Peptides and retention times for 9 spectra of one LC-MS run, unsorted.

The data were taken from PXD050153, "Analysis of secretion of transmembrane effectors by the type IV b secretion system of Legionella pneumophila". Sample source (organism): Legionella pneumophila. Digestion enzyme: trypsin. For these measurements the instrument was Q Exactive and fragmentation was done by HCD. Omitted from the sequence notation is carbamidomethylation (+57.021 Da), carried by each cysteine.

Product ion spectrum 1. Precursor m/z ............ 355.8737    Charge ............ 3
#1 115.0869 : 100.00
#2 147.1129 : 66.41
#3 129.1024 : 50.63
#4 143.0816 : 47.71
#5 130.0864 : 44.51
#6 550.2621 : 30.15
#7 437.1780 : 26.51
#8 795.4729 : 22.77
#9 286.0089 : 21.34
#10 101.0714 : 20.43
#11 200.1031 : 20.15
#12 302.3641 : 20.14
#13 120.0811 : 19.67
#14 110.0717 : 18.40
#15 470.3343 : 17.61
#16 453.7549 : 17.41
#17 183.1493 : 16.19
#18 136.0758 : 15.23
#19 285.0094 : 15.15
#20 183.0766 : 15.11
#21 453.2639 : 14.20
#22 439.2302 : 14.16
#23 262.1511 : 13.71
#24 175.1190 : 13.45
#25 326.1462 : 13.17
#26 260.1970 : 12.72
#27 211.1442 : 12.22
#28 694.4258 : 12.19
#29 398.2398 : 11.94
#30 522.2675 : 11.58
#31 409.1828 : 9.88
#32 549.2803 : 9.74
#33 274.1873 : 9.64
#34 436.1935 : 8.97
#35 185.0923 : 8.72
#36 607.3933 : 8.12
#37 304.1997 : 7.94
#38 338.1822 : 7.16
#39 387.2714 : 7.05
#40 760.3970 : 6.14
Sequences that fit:
* AAQTSHLPLK, 99%
Assigned peaks:
  101.0714 immonium Q
  110.0717 immonium H
  115.0869 a2
  129.1024 y1-H2O
  130.0864 y1-NH3
  143.0816 b2
  147.1129 y1
  183.1493 int. LP-CO
  200.1031 int. AQ
  211.1442 int. LP
  260.1970 y2
  304.1997 y5^2+
  326.1462 int. TSH
  338.1822 int. SHL
  398.2398 y7^2+
  439.2302 int. TSHL
  453.2639 y8-H2O^2+
  453.7549 y8-NH3^2+
  470.3343 y4
  607.3933 y5
  694.4258 y6
  795.4729 y7
Eluted at 12.8 min

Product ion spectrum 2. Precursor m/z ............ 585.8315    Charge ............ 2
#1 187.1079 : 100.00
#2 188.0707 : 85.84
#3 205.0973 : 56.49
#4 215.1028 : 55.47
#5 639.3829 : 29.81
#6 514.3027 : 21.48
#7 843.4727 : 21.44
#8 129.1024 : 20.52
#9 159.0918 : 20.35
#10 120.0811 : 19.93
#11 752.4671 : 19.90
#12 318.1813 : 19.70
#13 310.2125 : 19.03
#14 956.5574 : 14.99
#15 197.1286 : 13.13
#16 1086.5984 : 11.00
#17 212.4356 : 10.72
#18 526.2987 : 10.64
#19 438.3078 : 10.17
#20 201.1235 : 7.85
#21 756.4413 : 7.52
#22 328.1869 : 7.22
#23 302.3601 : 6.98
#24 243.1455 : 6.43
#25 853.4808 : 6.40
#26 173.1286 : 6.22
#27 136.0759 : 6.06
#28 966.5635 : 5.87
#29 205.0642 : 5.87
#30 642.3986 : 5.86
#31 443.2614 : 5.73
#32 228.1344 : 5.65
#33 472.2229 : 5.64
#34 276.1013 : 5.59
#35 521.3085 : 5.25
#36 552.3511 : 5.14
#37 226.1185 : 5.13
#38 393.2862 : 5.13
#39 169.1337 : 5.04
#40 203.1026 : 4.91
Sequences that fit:
* DVLSNKPVLW, 99%
Assigned peaks:
  159.0918 immonium W
  169.1337 int. PV-CO
  173.1286 int. LS-CO
  187.1079 a2
  197.1286 int. PV
  201.1235 int. LS
  205.0973 y1
  215.1028 b2
  243.1455 int. NK
  310.2125 int. PVL
  318.1813 y2
  328.1869 b3
  438.3078 int. KPVL
  443.2614 int. LSNK
  514.3027 y4
  642.3986 y5
  756.4413 y6
  843.4727 y7
  853.4808 b8
  956.5574 y8
  966.5635 b9
Eluted at 39.5 min

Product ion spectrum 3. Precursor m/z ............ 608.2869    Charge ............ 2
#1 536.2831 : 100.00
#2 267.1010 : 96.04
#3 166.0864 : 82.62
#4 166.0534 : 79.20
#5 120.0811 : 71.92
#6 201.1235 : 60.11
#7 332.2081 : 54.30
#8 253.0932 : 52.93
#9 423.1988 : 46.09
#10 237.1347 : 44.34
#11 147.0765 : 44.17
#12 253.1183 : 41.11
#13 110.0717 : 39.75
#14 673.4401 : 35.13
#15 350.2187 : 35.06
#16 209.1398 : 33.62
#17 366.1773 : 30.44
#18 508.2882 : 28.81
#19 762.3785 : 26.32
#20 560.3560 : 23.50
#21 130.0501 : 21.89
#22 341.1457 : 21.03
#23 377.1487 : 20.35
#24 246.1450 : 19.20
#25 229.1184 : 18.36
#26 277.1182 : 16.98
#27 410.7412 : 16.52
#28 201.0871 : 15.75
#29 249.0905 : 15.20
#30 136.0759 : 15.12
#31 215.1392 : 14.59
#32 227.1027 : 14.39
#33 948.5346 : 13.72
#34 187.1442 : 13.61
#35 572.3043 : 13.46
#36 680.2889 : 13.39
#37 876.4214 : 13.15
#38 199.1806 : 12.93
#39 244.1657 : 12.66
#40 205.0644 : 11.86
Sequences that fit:
* DHIGLPENSSF, 99%
Assigned peaks:
  110.0717 immonium H
  120.0811 immonium F
  166.0864 y1
  253.0932 b2
  253.1183 y2
  341.1457 int. PEN
  366.1773 b3
  423.1988 b4
  508.2882 a5
  536.2831 b5
  680.2889 y6
  762.3785 b7
  876.4214 b8
Eluted at 30.5 min

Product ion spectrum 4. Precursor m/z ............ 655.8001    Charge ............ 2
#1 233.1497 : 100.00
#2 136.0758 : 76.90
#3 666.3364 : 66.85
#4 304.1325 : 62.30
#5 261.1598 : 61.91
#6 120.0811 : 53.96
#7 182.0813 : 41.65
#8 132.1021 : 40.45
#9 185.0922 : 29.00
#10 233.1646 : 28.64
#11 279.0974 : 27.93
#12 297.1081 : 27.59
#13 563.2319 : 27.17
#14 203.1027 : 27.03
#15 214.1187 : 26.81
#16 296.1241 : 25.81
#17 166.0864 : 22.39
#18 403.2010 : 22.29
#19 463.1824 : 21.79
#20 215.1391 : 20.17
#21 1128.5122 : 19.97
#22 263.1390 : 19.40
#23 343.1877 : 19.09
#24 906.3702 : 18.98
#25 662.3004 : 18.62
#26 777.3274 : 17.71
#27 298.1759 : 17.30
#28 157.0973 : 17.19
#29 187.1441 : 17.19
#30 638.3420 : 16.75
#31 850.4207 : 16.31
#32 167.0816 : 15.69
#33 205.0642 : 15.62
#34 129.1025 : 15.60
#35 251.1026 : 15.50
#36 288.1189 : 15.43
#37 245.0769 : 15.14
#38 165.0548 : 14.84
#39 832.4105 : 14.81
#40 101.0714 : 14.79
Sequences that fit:
* VGM[Oxidation]VCVDEATTL, 99%
Assigned peaks:
  129.1025 a2
  132.1021 y1
  157.0973 b2
  215.1391 y2-H2O
  233.1497 y2
  304.1325 b3
  403.2010 b4
  563.2319 b5
  662.3004 b6
  777.3274 b7
  906.3702 b8
Eluted at 30.3 min

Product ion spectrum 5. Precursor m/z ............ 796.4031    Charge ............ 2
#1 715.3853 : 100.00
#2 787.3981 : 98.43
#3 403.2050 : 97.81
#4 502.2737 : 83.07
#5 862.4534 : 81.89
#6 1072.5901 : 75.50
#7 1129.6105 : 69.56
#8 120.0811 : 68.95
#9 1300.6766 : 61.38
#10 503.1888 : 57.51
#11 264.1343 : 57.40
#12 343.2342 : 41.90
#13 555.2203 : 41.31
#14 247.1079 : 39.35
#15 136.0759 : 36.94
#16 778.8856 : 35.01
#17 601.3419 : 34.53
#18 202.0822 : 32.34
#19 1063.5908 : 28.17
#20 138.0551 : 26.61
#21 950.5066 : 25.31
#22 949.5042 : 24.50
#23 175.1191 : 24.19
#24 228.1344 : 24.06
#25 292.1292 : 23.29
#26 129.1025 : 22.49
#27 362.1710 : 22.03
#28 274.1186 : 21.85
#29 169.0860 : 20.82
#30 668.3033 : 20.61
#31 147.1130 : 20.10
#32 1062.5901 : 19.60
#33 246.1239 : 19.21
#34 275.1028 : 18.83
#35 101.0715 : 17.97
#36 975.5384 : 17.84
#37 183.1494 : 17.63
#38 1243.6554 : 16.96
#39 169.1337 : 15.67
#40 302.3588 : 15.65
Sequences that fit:
* QYGNGPLFNVVGGNR, 99%
Assigned peaks:
  101.0715 a1
  120.0811 immonium F
  136.0759 immonium Y
  175.1191 y1
  264.1343 a2
  274.1186 b2-H2O
  275.1028 b2-NH3
  292.1292 b2
  403.2050 y4
  502.2737 y5
  503.1888 b5-NH3
  601.3419 y6
  715.3853 y7
  787.3981 prec-H2O^2+
  862.4534 y8
  975.5384 y9
  1072.5901 y10
  1129.6105 y11
  1243.6554 y12
  1300.6766 y13
Eluted at 34.1 min

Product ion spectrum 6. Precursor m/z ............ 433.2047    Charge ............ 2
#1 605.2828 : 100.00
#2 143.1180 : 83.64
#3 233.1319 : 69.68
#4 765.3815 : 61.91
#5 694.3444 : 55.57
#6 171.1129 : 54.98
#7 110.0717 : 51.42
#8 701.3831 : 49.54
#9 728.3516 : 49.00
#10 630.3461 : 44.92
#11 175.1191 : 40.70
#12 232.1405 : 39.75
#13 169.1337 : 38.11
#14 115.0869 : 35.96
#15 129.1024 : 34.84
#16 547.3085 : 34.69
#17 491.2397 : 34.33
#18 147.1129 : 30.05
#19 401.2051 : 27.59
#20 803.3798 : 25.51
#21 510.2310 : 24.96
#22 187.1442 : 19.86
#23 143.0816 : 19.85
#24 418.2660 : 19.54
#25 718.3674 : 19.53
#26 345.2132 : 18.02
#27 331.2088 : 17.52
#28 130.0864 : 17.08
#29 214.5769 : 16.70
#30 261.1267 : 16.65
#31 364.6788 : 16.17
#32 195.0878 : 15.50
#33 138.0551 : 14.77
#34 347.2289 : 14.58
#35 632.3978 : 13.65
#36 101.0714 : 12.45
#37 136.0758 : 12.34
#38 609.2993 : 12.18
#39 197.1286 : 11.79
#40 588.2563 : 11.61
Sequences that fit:
* M[Oxidation]LNCVGR, 99%
Assigned peaks:
  175.1191 y1
  197.1286 b2-CH4SO
  232.1405 y2
  233.1319 a2
  261.1267 b2
  331.2088 y3
  401.2051 prec-CH4SO^2+
  491.2397 y4
  588.2563 y5-NH3
  605.2828 y5
  718.3674 y6
Eluted at 10.3 min

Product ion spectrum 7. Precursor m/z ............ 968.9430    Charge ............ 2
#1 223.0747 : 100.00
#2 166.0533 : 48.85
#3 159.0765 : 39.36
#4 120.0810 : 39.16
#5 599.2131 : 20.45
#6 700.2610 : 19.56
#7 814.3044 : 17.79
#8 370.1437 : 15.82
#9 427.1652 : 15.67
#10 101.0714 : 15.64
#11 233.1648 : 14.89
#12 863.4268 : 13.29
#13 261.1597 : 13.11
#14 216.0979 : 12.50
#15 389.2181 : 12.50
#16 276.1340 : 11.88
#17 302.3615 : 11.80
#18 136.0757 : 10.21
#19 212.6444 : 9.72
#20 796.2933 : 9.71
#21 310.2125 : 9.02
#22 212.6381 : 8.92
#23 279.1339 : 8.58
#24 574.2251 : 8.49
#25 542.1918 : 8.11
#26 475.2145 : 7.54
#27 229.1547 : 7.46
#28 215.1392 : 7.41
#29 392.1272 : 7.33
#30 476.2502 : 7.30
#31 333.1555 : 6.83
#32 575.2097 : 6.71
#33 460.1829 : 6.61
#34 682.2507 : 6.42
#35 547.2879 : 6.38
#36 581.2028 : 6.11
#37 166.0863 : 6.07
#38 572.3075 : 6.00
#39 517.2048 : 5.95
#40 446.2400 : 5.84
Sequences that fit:
* IFQSTTNAFINTGDGFGM[Oxidation], 99%
Assigned peaks:
  101.0714 immonium Q
  120.0810 immonium F
  159.0765 y2-CH4SO
  166.0533 y1
  216.0979 int. QS
  223.0747 y2
  233.1648 a2
  261.1597 b2
  276.1340 int. FQ
  333.1555 int. NAF
  370.1437 y3
  389.2181 b3
  427.1652 y4
  446.2400 int. NAFI
  476.2502 b4
  542.1918 y5
  581.2028 y6-H2O
  599.2131 y6
  682.2507 y7-H2O
  700.2610 y7
  796.2933 y8-H2O
  814.3044 y8
  863.4268 b8
Eluted at 41.4 min

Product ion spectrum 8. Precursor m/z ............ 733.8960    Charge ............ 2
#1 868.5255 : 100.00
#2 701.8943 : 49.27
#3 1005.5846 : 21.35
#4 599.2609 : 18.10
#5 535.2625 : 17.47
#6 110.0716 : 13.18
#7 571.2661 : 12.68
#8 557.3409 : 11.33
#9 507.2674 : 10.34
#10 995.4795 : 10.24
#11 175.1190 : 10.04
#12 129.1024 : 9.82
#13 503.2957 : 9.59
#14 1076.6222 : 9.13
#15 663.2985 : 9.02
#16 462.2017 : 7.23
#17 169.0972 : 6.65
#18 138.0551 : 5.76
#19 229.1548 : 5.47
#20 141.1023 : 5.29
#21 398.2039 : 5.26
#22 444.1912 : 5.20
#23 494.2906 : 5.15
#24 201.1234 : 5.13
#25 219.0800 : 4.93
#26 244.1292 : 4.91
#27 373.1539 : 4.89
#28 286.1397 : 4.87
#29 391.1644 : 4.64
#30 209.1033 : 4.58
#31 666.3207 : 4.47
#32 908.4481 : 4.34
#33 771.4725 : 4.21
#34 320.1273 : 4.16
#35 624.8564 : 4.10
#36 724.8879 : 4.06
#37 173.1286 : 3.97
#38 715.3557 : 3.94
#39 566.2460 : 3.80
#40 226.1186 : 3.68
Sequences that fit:
* AM[Oxidation]TAAHPTLPIATR, 99%
Assigned peaks:
  110.0716 immonium H
  175.1190 y1
  209.1033 int. AH
  219.0800 b2
  226.1186 int. TAA-H2O
  244.1292 int. TAA
  320.1273 b3
  373.1539 b4-H2O
  391.1644 b4
  398.2039 b5-CH4SO
  444.1912 b5-H2O
  462.2017 b5
  494.2906 y9-H2O^2+
  503.2957 y9^2+
  535.2625 b6-CH4SO
  557.3409 y5
  571.2661 a6
  599.2609 b6
  624.8564 y12^2+
  701.8943 prec-CH4SO^2+
  724.8879 prec-H2O^2+
  771.4725 y7
  868.5255 y8
  1005.5846 y9
  1076.6222 y10
Eluted at 20.2 min

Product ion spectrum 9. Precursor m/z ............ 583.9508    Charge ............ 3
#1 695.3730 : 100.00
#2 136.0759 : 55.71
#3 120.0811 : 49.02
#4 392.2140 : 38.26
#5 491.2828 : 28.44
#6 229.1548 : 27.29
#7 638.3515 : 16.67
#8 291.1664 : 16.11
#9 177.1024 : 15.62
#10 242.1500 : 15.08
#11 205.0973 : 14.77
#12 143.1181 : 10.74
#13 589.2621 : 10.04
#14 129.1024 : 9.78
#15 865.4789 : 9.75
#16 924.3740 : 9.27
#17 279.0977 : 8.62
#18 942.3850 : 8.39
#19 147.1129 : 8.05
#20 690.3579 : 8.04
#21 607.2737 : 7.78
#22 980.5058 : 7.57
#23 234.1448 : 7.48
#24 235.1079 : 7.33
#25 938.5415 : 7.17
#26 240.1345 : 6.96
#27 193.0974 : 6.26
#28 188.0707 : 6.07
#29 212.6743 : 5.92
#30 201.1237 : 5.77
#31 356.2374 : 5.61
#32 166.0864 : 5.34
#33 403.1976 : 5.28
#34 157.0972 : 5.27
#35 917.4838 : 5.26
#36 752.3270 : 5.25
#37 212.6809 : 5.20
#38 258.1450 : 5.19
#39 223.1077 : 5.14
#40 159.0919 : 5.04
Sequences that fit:
* VGTSDFYDGIGFVTGSK, 99%
Assigned peaks:
  120.0811 immonium F
  129.1024 a2
  136.0759 immonium Y
  147.1129 y1
  157.0972 b2
  177.1024 int. GF-CO
  201.1237 int. VT
  205.0973 int. GF
  234.1448 y2
  240.1345 b3-H2O
  258.1450 b3
  279.0977 int. YD
  291.1664 y3
  392.2140 y4
  491.2828 y5
  589.2621 b6-H2O
  607.2737 b6
  638.3515 y6
  695.3730 y7
  752.3270 b7-H2O
  865.4789 y9
  924.3740 b9-H2O
  942.3850 b9
  980.5058 y10
Eluted at 40.9 min